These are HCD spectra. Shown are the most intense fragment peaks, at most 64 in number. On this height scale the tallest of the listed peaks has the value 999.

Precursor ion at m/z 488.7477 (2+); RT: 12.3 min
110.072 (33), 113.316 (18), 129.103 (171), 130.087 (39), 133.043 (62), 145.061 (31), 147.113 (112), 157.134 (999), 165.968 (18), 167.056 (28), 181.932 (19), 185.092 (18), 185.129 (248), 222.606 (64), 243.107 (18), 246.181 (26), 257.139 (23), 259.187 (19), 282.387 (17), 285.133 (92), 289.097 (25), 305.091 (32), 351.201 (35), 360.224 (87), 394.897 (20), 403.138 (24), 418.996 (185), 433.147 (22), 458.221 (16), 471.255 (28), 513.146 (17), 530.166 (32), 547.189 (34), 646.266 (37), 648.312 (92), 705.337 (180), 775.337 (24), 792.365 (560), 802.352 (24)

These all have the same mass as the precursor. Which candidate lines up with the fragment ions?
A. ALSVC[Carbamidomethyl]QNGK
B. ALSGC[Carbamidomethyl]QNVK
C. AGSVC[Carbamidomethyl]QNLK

(B)

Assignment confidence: very high, 99%
Labelled peaks:
| m/z | ion |
|---|---|
| 157.134 | a2 |
| 792.365 | y7 |
| 185.129 | b2 |
| 705.337 | y6 |
| 129.103 | y1-H2O |
| 147.113 | y1 |
| 648.312 | y5 |
| 360.224 | y3 |
| 133.043 | immonium C(cam) |
| 130.087 | y1-NH3 |
| 305.091 | int(SGC[Carbamidomethyl]) |
| 145.061 | int(SG) |
| 471.255 | y4-NH3 |
| 246.181 | y2 |
| 289.097 | int(C[Carbamidomethyl]Q) |
| 403.138 | int(C[Carbamidomethyl]QN) |
| 775.337 | y7-NH3 |
| 433.147 | int(SGC[Carbamidomethyl]Q) |
| 243.107 | int(QN) |